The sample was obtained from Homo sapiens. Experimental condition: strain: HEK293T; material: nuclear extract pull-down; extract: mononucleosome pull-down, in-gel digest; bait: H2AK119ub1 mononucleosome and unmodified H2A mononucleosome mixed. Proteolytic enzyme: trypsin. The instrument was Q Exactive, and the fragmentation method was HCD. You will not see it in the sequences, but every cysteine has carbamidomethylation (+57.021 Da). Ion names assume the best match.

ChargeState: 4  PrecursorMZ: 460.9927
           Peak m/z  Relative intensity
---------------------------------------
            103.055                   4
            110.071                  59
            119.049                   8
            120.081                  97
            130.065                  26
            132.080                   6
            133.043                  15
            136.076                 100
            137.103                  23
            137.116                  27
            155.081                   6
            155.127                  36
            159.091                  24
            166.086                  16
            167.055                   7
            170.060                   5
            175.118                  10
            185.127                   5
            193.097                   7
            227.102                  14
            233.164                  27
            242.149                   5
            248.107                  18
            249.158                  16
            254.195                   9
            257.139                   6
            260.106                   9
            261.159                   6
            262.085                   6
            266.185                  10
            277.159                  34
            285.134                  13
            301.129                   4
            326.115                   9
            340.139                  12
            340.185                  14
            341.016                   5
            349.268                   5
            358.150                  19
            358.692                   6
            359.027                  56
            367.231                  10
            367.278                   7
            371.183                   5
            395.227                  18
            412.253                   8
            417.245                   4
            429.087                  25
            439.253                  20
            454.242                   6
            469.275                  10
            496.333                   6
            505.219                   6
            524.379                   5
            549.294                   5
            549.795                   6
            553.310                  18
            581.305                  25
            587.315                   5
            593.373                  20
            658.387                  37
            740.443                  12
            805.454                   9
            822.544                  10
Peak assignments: 155.13 [y1], 254.20 [y2], 367.28 [y3], 593.37 [y5], 740.44 [y6], 439.25 [y7²⁺], 549.29 [y9²⁺], 266.19 [b2], 395.23 [b3], 581.31 [b4], 137.12 [y1-H2O], 349.27 [y3-H2O], 249.16 [b2-NH3], 367.23 [a3], 553.31 [a4], 227.10 [internal PE], 257.14 [internal HF-CO], 285.13 [internal HF], 301.13 [internal YH], 340.19 [internal PEL], 358.15 [internal GYH], 505.22 [internal GYHF], 110.07 [imm(H)], 120.08 [imm(F)], 136.08 [imm(Y)], 159.09 [imm(W)], 549.80 [y9²⁺ iso1]
Proposed sequence: VR(+10.01)EWYGYHFPELVK(+8.01)
ID confidence: near certain, 99%
PTMs: a heavy SILAC label on R2 and a heavy SILAC label on K14
Calculated monoisotopic mass: 1839.9427 Da
Mass error: -0.5 ppm
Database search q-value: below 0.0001
From protein: Nucleolar protein 56 (NOP56, O00567)
Observed mass: 1839.942 Da
Order not shown by the fragments: V1-R2, G6-Y7, P10-E11